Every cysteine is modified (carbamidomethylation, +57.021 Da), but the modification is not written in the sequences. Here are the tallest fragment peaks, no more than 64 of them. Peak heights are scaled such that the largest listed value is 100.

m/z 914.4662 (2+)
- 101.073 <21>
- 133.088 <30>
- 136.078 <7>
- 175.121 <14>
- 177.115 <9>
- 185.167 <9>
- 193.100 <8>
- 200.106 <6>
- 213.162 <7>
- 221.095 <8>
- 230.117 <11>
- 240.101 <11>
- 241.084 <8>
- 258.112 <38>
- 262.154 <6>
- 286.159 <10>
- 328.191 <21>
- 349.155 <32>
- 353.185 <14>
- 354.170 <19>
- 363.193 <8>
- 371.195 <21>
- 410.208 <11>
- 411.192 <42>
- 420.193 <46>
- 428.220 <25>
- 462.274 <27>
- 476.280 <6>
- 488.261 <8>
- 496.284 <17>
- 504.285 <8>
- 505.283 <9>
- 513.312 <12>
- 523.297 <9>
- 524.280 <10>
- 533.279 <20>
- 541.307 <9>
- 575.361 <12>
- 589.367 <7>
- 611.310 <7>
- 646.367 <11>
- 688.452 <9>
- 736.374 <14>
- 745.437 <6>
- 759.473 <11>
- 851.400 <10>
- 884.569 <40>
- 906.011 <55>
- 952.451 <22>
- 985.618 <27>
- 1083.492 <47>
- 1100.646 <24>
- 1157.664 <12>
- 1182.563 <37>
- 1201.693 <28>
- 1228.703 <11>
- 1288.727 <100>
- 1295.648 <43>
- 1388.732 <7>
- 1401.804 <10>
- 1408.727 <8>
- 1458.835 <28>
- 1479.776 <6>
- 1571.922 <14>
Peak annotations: 175.121: y1 +R; 504.285: y4 +SIE; 736.374: y6 +TM; 851.400: y7 +D; 952.451: y8 +T; 1083.492: y9 +M; 1182.563: y10 +V; 1295.648: y11 +L; 1408.727: y12 +I; 1479.776: y13 +A; 221.095: b2 +GY; 349.155: b3 +Q; 420.193: b4 +A; 533.279: b5 +I; 646.367: b6 +L; 745.437: b7 +V; 286.159: y2-H2O; 193.100: a2; 505.283: a5; 101.073: immonium Q; 136.078: immonium Y
Proposed peptide: GYQAILVMTDTMSIER (99%)
Modifications: none; Intensity explained: 33%; Protein: Cysteine synthase (cysK, A0AAW9JW30); Species: Carnobacterium maltaromaticum; Stretches of unproven order: G1-Y2, T11-M12, S13-E15
Another precursor seems to contribute: QELGISTDTPVLLSLSR (2+), giving 258.112: b2; 262.154: y2; 371.195: b3; 428.220: b4; 462.274: y4; 541.307: b5; 575.361: y5; 884.569: y8; 985.618: y9; 1100.646: y10; 1201.693: y11; 1288.727: y12; 1401.804: y13; 1458.835: y14; 1571.922: y15

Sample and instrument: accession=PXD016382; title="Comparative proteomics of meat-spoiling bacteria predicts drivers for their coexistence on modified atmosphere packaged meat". Recorded for this sample: material: bacterial cells; medium: meat simulation medium; time: exponential growth phase. Digest: trypsin. Measured on Q Exactive HF-X (HCD).